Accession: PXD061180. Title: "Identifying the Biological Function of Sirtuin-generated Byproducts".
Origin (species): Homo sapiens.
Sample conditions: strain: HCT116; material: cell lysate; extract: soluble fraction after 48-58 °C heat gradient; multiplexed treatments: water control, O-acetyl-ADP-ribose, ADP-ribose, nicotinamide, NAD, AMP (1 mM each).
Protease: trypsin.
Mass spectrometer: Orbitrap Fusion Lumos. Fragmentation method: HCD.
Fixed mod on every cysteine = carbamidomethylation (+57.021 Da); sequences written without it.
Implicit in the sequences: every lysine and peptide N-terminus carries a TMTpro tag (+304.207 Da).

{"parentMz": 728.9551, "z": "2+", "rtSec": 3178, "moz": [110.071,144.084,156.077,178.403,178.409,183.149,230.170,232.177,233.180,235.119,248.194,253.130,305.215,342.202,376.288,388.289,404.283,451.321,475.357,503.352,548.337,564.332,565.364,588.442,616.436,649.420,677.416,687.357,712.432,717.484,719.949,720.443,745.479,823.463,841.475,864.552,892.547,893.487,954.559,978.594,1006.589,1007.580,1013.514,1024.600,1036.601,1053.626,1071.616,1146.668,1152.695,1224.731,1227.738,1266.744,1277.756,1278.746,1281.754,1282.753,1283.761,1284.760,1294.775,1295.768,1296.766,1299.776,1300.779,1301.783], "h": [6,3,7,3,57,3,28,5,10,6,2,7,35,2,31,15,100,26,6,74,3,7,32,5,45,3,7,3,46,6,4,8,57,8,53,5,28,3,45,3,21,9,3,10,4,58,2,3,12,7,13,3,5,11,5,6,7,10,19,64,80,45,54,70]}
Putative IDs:
* VVIEFNK: near certain
Modified residues: only the fixed ones
Elemental formula: C56[13C]14H115N11[15N]4O17
Mass error: +0.7 ppm
Share of listed intensity explained: 53%
Bond coverage: 6 of 6
Protein match: Myosin light chain 6B (MYL6B, P14649)
Assignments:
cleaved tag: 305.22
int VIE: 342.20
a1: 376.29
b1: 404.28
y1: 451.32
a2: 475.36
b2: 503.35
y2-NH3: 548.34
y2: 565.36
a3: 588.44
b3: 616.44
y3: 712.43
a4: 717.48
p-H2O^2+: 719.95
p-NH3^2+: 720.44
b4: 745.48
y4-H2O: 823.46
y4: 841.48
a5: 864.55
b5: 892.55
y5: 954.56
a6: 978.59
b6: 1006.59
y6-NH3: 1036.60
y6: 1053.63